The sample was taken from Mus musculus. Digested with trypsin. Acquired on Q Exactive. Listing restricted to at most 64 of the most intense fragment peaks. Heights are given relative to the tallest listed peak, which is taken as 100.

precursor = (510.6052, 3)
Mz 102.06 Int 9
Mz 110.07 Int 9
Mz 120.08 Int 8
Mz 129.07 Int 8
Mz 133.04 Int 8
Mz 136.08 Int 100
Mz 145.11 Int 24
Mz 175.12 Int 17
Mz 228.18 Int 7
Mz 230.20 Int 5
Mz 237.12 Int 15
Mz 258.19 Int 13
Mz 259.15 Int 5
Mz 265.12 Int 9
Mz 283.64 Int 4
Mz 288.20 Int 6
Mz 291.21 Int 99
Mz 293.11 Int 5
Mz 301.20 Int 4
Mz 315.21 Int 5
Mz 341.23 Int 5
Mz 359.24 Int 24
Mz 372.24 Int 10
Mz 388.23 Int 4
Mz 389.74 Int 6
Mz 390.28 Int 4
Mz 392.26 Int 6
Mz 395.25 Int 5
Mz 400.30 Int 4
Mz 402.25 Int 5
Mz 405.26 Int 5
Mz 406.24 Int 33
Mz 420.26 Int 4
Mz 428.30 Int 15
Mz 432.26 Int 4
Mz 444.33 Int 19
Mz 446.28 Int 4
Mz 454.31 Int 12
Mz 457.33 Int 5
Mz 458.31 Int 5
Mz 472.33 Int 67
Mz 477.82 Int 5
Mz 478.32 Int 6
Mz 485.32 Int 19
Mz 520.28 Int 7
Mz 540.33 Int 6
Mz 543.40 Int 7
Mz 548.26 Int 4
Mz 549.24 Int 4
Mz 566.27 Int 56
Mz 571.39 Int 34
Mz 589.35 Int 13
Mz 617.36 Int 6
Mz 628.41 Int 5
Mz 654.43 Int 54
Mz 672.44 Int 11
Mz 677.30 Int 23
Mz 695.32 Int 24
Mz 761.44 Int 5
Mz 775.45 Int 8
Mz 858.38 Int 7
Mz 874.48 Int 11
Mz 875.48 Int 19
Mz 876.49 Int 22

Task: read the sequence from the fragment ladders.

The precursor's neutral mass is 1528.794 Da, given m/z 510.6052 and charge 3+.

From a start of water plus a proton (19.018), the y ions read from the C-terminal end:
y1 291.21: +272.19 = K(+144.10)
y2 406.24: +115.03 = D
y3 566.27: +160.03 = C(+57.02)
y4 695.32: +129.05 = E
y5 858.38: +163.06 = Y
Step from the last y ion to MH+: 671.42 = a gap, not read here

b-ion ladder, read starting at the N-terminus, from a single proton (1.007):
b1 258.19: +257.18 = L/I with the terminal +144.10
b2 359.24: +101.05 = T
b3 472.33: +113.09 = L/I
b4 571.39: +99.06 = V
b5 672.44: +101.05 = T

Result: (itraq4)-ITLVTYEC(cam)DK(itraq4), 1528.805 Da (calculated). Note that the steps do not separate L from I.

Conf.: highly likely
Peaks accounted for:
m/z 136.08: imm Y
m/z 291.21: y1
m/z 472.33: b3
m/z 566.27: y3
m/z 654.43: b5-H2O
m/z 571.39: b4
m/z 406.24: y2
m/z 695.32: y4
m/z 359.24: b2
m/z 145.11: intact tag
m/z 677.30: y4-H2O
m/z 444.33: a3
m/z 237.12: int TY-CO
m/z 258.19: b1
m/z 454.31: b3-H2O
m/z 672.44: b5
m/z 102.06: imm E
m/z 265.12: int TY
m/z 133.04: imm C(cam)
m/z 543.40: a4
m/z 858.38: y5
m/z 293.11: int YE
m/z 230.20: a1
m/z 341.23: b2-H2O
m/z 388.23: y2-H2O
m/z 549.24: y3-NH3
m/z 548.26: y3-H2O
m/z 283.64: y3^2+